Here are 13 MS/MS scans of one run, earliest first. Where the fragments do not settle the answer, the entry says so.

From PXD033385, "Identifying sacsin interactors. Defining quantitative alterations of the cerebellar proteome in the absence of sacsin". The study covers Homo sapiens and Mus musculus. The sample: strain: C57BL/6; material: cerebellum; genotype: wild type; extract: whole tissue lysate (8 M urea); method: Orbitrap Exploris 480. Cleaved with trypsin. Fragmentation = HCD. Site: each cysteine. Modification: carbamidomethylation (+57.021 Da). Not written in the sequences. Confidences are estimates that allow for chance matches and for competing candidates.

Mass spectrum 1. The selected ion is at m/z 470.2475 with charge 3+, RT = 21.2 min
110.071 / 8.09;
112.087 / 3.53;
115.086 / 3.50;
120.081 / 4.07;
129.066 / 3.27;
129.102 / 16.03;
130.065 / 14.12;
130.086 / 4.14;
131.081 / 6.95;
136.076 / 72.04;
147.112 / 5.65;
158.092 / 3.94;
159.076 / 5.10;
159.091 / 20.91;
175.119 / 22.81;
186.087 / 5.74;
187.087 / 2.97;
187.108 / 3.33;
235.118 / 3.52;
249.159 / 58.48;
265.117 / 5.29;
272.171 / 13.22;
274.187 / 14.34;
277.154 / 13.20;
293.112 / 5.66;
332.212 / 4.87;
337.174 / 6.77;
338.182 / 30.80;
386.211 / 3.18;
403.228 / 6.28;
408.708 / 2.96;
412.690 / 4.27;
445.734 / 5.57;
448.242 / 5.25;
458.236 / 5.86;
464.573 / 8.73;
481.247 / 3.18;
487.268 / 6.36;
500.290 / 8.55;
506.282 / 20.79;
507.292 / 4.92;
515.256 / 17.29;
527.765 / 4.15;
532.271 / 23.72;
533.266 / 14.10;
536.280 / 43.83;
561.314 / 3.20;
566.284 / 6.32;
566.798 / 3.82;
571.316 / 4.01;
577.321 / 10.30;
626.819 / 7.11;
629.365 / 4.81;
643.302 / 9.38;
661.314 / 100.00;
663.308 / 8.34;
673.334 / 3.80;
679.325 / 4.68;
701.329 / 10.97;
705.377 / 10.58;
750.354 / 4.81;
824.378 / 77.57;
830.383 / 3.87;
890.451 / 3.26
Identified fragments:
112.087	Imm-R-NH3
136.076	Imm-Y
158.092	y1-NH3
175.119	y1
338.182	y2
458.236	b4
464.573	parent-NH3^3+
527.765	b10-NH3^2+
536.280	b10^2+
571.316	b5
626.819	y11^2+
750.354	y6-NH3
First choice: RDSVLAASRDYR
Reliability: 90%
Modifications: none
Monoisotopic mass: 1407.7219 Da
Cleavages seen: 5 of 11
Likely co-fragmented peptide: TRQEWESAGQQAPHPR, 4+, precursor 470.23. Ions: y2 272.171, b3 386.211, y4 506.282, b4 515.256, y5 577.321, y6 705.377, b6 830.383

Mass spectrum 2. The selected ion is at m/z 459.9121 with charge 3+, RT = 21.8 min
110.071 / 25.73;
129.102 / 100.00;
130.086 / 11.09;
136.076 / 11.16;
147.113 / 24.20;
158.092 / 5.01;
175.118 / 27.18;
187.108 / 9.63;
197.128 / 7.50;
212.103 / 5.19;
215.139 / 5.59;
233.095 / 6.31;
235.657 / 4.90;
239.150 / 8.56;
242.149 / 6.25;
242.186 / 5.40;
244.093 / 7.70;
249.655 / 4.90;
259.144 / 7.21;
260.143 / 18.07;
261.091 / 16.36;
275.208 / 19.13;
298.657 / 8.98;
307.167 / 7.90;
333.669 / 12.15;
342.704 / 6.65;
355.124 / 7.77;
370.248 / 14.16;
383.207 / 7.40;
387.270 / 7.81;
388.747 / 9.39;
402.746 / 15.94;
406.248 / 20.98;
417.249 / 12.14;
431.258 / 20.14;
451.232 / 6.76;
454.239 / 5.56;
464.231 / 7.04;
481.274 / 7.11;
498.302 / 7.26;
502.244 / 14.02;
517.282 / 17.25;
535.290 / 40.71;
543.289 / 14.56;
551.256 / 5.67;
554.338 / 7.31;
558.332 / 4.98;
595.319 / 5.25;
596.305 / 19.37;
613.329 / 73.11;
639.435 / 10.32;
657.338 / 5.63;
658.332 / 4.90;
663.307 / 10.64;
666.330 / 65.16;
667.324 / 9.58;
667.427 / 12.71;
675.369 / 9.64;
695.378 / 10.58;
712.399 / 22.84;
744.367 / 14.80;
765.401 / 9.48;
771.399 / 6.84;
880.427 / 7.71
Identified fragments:
129.102	y1-H2O
130.086	y1-NH3
147.113	y1
233.095	int. ME-CO
242.149	int. LQ
242.186	b2
244.093	int. QD
249.655	b4^2+
259.144	y4-H2O^2+
260.143	int. MK
261.091	int. ME
275.208	y2
298.657	b5-NH3^2+
307.167	b5^2+
333.669	y5^2+
370.248	b3
383.207	y6^2+
406.248	y3
454.239	parent-NH3^3+
481.274	b4-NH3
498.302	b4
517.282	y4-H2O
535.290	y4
595.319	b5-H2O
596.305	b5-NH3
613.329	b5
666.330	y5
695.378	b6-NH3
712.399	b6
765.401	y6
880.427	y7
First choice: KLQQDVMEMKK
Reliability: 99%
Modifications: none
Monoisotopic mass: 1376.7156 Da
Cleavages seen: 9 of 10

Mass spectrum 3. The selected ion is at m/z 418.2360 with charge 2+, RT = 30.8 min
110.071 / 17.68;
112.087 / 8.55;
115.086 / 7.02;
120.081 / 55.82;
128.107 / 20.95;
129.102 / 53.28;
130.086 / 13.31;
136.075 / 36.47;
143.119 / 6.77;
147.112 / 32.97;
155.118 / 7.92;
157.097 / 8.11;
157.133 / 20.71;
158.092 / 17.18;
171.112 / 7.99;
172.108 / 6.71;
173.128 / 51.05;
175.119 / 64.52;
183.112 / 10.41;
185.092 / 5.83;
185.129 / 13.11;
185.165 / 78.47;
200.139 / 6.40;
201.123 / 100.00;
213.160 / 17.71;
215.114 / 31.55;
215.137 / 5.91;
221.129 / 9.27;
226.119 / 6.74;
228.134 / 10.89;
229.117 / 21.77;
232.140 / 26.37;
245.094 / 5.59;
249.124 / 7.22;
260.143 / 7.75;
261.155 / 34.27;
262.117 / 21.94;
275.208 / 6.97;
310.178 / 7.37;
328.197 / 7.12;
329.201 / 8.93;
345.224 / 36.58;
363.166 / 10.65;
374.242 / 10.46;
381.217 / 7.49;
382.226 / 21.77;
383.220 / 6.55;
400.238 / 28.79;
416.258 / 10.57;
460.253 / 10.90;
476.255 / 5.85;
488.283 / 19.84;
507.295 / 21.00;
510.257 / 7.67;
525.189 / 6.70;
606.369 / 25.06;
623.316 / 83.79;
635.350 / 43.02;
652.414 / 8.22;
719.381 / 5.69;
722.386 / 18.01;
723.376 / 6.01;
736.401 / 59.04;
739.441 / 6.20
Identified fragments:
120.081	Imm-F
129.102	y1-H2O
130.086	y1-NH3
147.112	y1
173.128	a2
183.112	b2-H2O
201.123	b2
261.155	y2
363.166	int. TFN
374.242	y3
488.283	y4
635.350	y5
736.401	y6
First choice: VTFNLNK
Reliability: 98%
Modifications: none
Monoisotopic mass: 834.4600 Da
Cleavages seen: 6 of 6

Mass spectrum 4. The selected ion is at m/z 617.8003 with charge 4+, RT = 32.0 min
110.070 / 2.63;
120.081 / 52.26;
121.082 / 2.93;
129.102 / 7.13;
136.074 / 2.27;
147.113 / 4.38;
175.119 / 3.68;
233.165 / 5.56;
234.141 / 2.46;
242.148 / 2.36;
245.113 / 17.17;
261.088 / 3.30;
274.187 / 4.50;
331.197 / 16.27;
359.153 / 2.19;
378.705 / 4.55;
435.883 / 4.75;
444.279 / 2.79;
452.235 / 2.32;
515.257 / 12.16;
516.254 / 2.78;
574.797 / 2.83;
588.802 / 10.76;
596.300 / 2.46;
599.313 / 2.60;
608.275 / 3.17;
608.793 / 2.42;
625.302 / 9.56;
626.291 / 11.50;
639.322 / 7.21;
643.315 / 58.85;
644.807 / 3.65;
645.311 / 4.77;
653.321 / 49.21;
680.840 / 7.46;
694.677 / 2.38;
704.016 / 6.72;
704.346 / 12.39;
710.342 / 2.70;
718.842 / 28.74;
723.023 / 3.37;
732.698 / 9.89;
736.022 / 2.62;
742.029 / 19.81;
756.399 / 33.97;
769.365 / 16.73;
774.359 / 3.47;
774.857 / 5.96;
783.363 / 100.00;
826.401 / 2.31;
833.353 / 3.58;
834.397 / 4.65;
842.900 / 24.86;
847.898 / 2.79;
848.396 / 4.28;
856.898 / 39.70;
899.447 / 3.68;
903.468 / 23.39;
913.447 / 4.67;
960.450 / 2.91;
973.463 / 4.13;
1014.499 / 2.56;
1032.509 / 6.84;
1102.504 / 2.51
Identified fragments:
110.070	Imm-H
120.081	Imm-F
121.082	Imm-F M+1
129.102	y1-H2O
136.074	Imm-Y
147.113	y1
234.141	y2
242.148	int. IQ
359.153	y6-NH3^2+
378.705	b7^2+
452.235	b8^2+
625.302	b6-H2O
643.315	b6
756.399	b7
774.359	y13-H2O^2+
774.857	y13-NH3^2+
783.363	y13^2+
847.898	y14-H2O^2+
848.396	y14-NH3^2+
856.898	y14^2+
903.468	b8
913.447	y15^2+
973.463	y16-NH3^2+
First choice: SLAYAHIFSPNLCFIQDQESK
Reliability: 90%
Modifications: only the fixed ones
Monoisotopic mass: 2467.1842 Da
Cleavages seen: 5 of 20

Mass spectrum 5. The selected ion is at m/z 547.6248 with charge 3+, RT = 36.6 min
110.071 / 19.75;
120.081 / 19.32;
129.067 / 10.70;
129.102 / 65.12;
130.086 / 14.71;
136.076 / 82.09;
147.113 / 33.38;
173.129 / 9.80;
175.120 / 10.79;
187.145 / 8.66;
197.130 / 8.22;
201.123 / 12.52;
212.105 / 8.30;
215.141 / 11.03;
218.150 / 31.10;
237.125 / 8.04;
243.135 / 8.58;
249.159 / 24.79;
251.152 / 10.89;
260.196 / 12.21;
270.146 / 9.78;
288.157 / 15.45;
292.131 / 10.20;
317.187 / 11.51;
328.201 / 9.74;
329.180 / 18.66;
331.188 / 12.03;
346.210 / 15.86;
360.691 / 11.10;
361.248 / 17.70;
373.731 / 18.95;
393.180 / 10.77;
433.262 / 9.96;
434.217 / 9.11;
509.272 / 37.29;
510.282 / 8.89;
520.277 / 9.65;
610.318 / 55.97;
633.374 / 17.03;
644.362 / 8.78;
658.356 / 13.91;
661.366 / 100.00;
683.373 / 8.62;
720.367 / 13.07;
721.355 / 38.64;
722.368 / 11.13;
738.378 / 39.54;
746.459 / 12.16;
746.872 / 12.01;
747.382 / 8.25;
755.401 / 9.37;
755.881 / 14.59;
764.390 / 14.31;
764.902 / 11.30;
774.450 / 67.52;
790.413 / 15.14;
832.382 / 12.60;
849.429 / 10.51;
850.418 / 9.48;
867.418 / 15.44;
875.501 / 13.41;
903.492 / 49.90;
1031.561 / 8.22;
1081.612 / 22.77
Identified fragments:
129.102	y1-H2O
130.086	y1-NH3
136.076	Imm-Y
147.113	y1
201.123	y2-NH3
215.141	int. EL-CO
218.150	y2
243.135	int. EL
249.159	a2
292.131	int. YQ
329.180	y3-NH3
331.188	b5^2+
346.210	y3
360.691	y6-H2O^2+
434.217	y7^2+
509.272	y4
610.318	y5
633.374	a5
661.366	b5
720.367	y6-H2O
721.355	y6-NH3
738.378	y6
746.459	a6
755.881	y12-NH3^2+
764.390	y12^2+
774.450	b6
867.418	y7
875.501	a7
903.492	b7
1031.561	b8
First choice: LYRVELEQTYQAK
Reliability: 99%
Modifications: none
Monoisotopic mass: 1639.8570 Da
Cleavages seen: 9 of 12

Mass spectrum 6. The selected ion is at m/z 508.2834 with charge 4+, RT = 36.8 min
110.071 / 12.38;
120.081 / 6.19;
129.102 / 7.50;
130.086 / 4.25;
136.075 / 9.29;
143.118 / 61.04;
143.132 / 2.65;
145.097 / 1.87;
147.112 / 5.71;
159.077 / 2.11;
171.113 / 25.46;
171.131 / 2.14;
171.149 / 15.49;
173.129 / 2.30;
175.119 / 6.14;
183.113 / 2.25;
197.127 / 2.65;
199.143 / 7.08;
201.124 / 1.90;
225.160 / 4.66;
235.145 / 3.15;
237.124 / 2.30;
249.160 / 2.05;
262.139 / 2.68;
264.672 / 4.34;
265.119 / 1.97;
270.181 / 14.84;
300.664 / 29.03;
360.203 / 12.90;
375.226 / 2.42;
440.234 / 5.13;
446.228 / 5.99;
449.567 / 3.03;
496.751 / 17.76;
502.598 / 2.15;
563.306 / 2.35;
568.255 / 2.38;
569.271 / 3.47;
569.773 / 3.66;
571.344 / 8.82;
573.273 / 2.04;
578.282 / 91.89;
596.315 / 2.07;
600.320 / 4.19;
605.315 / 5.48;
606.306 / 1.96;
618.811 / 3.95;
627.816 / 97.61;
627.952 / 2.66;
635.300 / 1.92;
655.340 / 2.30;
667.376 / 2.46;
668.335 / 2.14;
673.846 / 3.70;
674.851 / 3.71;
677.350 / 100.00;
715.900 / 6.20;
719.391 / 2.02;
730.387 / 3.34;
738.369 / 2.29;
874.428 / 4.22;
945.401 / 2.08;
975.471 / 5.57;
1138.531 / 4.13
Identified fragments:
110.071	Imm-H
129.102	y1-H2O
130.086	y1-NH3
147.112	y1
262.139	y2
300.664	b5^2+
375.226	y3
449.567	b12^3+
571.344	y5
596.315	b11-H2O^2+
600.320	b5
605.315	b11^2+
667.376	y12^2+
673.846	b12^2+
715.900	y13^2+
730.387	b13^2+
First choice: RRATDPPSLQSHIPVLDK
Reliability: 90%
Modifications: none
Monoisotopic mass: 2029.1069 Da
Cleavages seen: 8 of 17

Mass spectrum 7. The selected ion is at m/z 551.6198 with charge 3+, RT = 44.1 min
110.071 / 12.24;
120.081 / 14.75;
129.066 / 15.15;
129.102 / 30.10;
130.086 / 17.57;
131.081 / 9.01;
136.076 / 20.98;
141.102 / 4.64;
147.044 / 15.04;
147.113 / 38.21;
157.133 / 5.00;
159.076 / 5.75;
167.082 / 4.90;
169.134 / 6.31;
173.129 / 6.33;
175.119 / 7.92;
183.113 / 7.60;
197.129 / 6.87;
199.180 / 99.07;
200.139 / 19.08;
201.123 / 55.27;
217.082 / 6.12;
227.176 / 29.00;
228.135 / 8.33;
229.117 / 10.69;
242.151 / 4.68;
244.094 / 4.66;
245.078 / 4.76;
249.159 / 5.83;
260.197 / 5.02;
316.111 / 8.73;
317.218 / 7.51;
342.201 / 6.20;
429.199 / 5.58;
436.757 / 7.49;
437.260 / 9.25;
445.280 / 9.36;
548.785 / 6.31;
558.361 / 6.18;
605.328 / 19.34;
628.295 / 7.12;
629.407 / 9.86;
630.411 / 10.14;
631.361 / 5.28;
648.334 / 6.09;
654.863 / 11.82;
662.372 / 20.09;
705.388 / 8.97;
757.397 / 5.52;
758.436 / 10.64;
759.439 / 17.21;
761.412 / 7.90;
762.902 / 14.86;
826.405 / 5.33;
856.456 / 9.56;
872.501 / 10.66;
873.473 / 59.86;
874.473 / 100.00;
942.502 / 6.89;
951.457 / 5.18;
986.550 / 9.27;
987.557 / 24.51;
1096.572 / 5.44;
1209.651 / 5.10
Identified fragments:
129.066	b2
129.102	y1-H2O
130.086	y1-NH3
136.076	Imm-Y
147.113	y1
244.094	b3
548.785	y9^2+
605.328	y10^2+
654.863	y11^2+
705.388	y12^2+
762.902	y13^2+
1096.572	y9
1209.651	y10
First choice: GADTVIYERLAETSK
Reliability: 90%
Modifications: none
Monoisotopic mass: 1651.8417 Da
Cleavages seen: 6 of 14

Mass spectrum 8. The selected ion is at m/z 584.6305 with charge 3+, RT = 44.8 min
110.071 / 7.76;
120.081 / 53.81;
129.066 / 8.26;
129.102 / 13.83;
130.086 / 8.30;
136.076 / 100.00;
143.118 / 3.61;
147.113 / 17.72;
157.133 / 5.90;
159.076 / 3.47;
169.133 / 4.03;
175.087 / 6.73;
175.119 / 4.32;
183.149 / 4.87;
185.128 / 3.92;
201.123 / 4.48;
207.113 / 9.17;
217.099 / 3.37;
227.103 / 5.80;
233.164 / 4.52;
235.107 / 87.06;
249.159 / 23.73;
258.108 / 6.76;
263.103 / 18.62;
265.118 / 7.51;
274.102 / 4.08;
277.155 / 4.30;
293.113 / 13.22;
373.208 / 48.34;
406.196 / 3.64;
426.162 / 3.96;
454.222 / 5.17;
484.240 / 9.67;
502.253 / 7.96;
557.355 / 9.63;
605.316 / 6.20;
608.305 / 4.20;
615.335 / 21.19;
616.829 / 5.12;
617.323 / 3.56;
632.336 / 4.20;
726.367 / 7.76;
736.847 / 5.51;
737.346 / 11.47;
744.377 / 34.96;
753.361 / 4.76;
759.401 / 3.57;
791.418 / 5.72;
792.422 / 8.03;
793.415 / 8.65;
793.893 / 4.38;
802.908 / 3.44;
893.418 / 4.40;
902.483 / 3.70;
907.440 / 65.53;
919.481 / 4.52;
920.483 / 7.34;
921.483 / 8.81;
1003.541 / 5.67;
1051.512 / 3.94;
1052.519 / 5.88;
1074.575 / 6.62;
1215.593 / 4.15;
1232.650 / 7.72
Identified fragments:
120.081	Imm-F
129.102	y1-H2O
130.086	y1-NH3
147.113	y1
207.113	a2
217.099	b2-H2O
235.107	b2
274.102	int. SDA
608.305	y11-NH3^2+
616.829	y11^2+
759.401	y14^2+
793.893	y15-H2O^2+
802.908	y15^2+
902.483	y7
1003.541	y8
1074.575	y9
1232.650	y11
First choice: FSDAVSAATDEERLIK
Reliability: 90%
Modifications: none
Monoisotopic mass: 1750.8737 Da
Cleavages seen: 7 of 15
Likely co-fragmented peptide: DFYELEPEK, 2+, precursor 585.27. Ions: b2 263.103, y3 373.208, y4 502.253, y5 615.335, y6 744.377, y7 907.440

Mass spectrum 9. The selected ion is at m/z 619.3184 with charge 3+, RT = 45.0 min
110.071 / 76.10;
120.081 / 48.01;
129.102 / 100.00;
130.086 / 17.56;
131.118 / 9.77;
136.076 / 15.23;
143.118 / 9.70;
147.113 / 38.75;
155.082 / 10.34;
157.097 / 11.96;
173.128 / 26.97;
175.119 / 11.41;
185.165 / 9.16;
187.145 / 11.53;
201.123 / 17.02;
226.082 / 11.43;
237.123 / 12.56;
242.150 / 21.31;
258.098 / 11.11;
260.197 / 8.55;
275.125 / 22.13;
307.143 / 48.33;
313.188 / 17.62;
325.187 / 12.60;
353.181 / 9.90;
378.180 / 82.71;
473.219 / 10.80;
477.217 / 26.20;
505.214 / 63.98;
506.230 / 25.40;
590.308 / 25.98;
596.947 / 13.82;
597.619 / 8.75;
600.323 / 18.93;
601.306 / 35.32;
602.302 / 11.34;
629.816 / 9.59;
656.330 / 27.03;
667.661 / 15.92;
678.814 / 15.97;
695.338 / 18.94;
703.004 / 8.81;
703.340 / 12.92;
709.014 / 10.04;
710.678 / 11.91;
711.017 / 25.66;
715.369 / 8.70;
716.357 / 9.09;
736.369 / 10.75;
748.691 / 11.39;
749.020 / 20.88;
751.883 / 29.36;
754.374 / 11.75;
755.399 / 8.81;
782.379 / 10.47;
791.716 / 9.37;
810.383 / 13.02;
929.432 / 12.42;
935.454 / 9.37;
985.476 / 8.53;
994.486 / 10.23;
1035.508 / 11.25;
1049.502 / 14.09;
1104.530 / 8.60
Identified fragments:
143.118	a2
175.119	y1
242.150	b3
313.188	b4
782.379	b20-NH3^2+
985.476	b12
First choice: VAAAAAAAM[Oxidation]SPGKPGAGGAGTR
Reliability: 60%
Competing matches: something else 40%

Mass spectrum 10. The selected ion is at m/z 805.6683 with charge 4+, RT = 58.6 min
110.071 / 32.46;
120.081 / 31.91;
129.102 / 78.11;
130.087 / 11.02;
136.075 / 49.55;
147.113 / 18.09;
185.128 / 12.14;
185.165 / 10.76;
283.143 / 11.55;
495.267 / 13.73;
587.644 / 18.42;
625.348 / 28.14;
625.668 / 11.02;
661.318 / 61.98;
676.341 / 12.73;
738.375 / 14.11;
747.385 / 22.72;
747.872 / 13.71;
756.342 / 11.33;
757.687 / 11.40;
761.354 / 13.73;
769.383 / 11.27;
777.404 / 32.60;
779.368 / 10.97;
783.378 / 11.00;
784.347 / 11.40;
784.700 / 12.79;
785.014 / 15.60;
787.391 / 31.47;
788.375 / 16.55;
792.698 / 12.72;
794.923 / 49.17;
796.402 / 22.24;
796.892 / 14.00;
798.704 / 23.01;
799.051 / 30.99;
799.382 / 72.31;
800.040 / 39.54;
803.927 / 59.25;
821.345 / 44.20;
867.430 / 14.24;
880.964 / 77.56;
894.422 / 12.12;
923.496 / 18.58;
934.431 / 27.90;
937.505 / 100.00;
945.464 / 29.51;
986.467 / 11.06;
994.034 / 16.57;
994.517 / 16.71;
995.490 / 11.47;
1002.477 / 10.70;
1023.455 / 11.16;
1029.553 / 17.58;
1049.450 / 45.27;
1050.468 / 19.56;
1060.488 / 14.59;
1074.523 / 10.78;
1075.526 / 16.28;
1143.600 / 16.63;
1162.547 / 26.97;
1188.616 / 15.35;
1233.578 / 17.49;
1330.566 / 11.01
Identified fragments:
110.071	Imm-H
129.102	y1-H2O
130.087	y1-NH3
136.075	Imm-Y
147.113	y1
185.128	int. LA
587.644	b17^3+
661.318	y6
738.375	b14-H2O^2+
747.385	b14^2+
794.923	b15-H2O^2+
803.927	b15^2+
821.345	y7
880.964	b17^2+
934.431	y8
937.505	b18^2+
1049.450	y9
1162.547	y10
1233.578	y11
First choice: YRQVASHVGLHSASIPGILALDLCPSDTNK
Reliability: 90%
Modifications: only the fixed ones
Monoisotopic mass: 3218.6506 Da
Cleavages seen: 11 of 29

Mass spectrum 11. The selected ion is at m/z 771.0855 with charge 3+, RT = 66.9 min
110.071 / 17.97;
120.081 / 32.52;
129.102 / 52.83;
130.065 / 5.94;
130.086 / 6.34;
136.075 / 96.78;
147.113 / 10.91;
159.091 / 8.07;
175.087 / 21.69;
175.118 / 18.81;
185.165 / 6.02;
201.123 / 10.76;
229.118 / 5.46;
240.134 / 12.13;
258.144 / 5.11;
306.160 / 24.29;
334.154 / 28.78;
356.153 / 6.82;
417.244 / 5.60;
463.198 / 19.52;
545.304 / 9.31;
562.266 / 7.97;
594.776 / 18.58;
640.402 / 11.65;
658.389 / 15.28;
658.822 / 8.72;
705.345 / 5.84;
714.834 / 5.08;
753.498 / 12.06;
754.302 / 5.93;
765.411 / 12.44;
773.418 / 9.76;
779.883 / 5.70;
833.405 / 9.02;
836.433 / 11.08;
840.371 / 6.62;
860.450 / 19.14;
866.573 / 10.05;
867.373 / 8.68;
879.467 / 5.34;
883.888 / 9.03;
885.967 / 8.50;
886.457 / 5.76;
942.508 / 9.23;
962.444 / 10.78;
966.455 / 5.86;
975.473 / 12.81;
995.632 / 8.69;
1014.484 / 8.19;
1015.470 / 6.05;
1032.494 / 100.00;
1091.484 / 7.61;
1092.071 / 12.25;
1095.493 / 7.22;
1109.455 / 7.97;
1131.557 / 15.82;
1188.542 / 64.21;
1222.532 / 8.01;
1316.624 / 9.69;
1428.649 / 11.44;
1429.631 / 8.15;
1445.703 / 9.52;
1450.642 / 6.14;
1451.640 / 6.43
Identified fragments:
159.091	Imm-W
175.118	y1
594.776	y9^2+
640.402	b6
658.822	y10^2+
705.345	y5
714.834	y11-NH3^2+
753.498	b7
765.411	parent-NH3^3+
779.883	y12^2+
833.405	y6
836.433	y13^2+
866.573	b8
885.967	y14^2+
942.508	y15^2+
962.444	y7
995.632	b9
1091.484	y8
1092.071	y18^2+
1188.542	y9
1316.624	y10
1428.649	y11-NH3
1445.703	y11
First choice: KGELLVIIEKPEEQWWSAR
Reliability: 70%
Competing matches: KGEILVIIEKPEEQWWSAR 30%
Likely co-fragmented peptide: FWEVISDEHGIDPSGNYVGDSDLQLER, 4+, precursor 770.11. Ions: b2 334.154, y3 417.244, b3 463.198, y4 545.304, b4 562.266, y5 658.389, y6 773.418, y7 860.450, y8 975.473, y9 1032.494, y10 1131.557

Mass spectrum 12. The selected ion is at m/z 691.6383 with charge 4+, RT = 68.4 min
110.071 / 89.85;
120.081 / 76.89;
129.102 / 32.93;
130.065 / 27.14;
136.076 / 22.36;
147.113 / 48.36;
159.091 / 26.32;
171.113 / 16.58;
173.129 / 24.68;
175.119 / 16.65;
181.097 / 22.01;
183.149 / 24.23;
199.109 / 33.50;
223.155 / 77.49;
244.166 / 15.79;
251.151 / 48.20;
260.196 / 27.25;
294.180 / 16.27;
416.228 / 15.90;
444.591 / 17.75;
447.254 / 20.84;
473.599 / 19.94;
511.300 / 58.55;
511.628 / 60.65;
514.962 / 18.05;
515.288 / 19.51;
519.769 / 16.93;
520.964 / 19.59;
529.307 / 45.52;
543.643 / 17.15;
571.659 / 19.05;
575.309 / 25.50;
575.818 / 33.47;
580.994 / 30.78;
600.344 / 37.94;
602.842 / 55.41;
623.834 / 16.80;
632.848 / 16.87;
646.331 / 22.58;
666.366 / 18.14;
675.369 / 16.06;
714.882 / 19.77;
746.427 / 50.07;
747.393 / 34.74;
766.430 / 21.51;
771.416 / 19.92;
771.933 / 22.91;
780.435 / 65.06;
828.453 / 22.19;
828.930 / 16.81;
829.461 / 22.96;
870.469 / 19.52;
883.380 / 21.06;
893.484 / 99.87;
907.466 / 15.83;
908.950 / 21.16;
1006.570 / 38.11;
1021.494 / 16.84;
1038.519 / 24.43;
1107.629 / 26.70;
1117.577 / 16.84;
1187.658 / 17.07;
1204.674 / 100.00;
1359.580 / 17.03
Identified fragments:
110.071	Imm-H
120.081	Imm-F
129.102	y1-H2O
147.113	y1
171.113	int. PT-CO
181.097	int. PT-H2O
199.109	int. PT
223.155	a2
251.151	b2
260.196	y2
416.228	b11^3+
447.254	y7^2+
575.309	b10^2+
602.842	y10^2+
623.834	b11^2+
714.882	b13-H2O^2+
746.427	y6
771.416	b14-H2O^2+
771.933	b14-NH3^2+
780.435	b14^2+
870.469	b16-H2O^2+
893.484	y7
907.466	b8
1006.570	y8
1107.629	y9
1187.658	y10-NH3
1204.674	y10
First choice: HISLRNEGNKPLSLPTIFCNIVLK
Reliability: 90%
Modifications: only the fixed ones
Monoisotopic mass: 2762.5265 Da
Cleavages seen: 11 of 23

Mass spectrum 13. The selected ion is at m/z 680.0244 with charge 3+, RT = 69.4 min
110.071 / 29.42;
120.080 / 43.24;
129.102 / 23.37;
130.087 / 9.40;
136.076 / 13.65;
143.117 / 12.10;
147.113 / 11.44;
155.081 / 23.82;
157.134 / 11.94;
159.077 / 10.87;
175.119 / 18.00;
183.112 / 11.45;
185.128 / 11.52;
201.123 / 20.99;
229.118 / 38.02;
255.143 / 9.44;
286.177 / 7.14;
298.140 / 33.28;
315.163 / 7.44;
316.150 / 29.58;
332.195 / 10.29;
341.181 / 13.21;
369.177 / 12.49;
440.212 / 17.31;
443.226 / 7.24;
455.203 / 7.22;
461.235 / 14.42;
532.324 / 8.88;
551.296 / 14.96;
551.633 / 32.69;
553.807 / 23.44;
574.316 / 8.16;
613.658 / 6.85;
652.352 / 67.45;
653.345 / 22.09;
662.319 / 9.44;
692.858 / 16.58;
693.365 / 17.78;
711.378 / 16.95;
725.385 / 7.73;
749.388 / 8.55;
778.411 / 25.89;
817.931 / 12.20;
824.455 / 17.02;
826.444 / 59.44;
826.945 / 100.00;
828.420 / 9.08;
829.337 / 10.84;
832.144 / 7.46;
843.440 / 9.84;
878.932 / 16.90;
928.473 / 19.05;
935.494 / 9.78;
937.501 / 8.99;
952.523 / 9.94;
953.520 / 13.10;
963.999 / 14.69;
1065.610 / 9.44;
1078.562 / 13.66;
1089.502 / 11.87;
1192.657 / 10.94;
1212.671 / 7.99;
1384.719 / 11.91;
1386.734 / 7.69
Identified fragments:
110.071	Imm-H
120.080	Imm-F
129.102	y1-H2O
130.087	y1-NH3
147.113	y1
155.081	int. PG
159.077	int. SA
201.123	a2
229.118	b2
298.140	b3-H2O
315.163	y3-NH3
316.150	b3
332.195	y3
369.177	b4-H2O
440.212	int. PGLGD
443.226	y4-H2O
461.235	y4
574.316	y5
692.858	y12^2+
693.365	b8-H2O
711.378	b8
817.931	y15-NH3^2+
824.455	y7
826.444	y15^2+
826.945	y15^2+ M+1
935.494	y8-NH3
952.523	y8
1065.610	y9
1212.671	y10
1384.719	y12
First choice: IDSAPGLGDFLQLHIEQGK
Reliability: 99%
Modifications: none
Monoisotopic mass: 2037.0531 Da
Cleavages seen: 13 of 18